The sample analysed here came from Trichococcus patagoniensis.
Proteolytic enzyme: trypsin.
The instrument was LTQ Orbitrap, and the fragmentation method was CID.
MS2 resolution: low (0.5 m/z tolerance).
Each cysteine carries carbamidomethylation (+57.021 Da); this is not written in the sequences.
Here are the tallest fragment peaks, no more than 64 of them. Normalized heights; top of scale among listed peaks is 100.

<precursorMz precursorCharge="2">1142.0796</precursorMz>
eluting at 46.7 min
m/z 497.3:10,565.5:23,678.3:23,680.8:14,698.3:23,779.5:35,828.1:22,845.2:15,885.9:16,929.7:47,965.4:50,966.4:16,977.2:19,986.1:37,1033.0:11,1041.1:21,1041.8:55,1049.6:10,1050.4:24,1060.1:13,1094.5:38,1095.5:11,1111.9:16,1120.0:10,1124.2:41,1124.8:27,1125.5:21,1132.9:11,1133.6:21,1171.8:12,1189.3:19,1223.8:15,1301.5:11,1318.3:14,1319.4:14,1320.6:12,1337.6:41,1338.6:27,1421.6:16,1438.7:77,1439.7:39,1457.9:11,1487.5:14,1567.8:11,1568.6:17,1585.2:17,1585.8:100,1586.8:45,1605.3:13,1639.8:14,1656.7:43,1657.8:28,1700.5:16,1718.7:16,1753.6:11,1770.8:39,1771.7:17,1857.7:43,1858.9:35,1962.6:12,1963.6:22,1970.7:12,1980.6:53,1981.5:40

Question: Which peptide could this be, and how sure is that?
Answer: AIQLSNAFTNEEWTLFDRK, probability 99%

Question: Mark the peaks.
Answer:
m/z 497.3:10 ?,565.5:23 y4,678.3:23 y5,680.8:14 ?,698.3:23 b7,779.5:35 y6,828.1:22 ?,845.2:15 b8,885.9:16 y14^2+,929.7:47 y15^2+,965.4:50 y7,966.4:16 y7 iso1,977.2:19 ?,986.1:37 y16^2+,1033.0:11 ?,1041.1:21 y17-18^2+,1041.8:55 ?,1049.6:10 ?,1050.4:24 y17^2+,1060.1:13 ?,1094.5:38 y8,1095.5:11 y8 iso1,1111.9:16 ?,1120.0:10 ?,1124.2:41 ?,1124.8:27 ?,1125.5:21 ?,1132.9:11 p-18^2+,1133.6:21 ?,1171.8:12 ?,1189.3:19 b11,1223.8:15 y9,1301.5:11 b12-17,1318.3:14 ?,1319.4:14 ?,1320.6:12 ?,1337.6:41 y10,1338.6:27 y10 iso1,1421.6:16 y11-17,1438.7:77 y11,1439.7:39 y11 iso1,1457.9:11 ?,1487.5:14 b13-17,1567.8:11 y12-18,1568.6:17 y12-17,1585.2:17 ?,1585.8:100 y12,1586.8:45 y12 iso1,1605.3:13 ?,1639.8:14 ?,1656.7:43 y13,1657.8:28 y13 iso1,1700.5:16 ?,1718.7:16 b15,1753.6:11 ?,1770.8:39 y14,1771.7:17 y14 iso1,1857.7:43 y15,1858.9:35 ?,1962.6:12 ?,1963.6:22 ?,1970.7:12 y16,1980.6:53 ?,1981.5:40 ?

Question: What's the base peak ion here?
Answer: Peak m/z 1585.8 -> y12: the last 12 residues (FTNEEWTLFDRK), charge 1+.

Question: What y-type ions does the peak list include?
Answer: y4, y5, y6, y7, y8, y9, y10, y11, y12, y13, y14, y15, y16 and y17.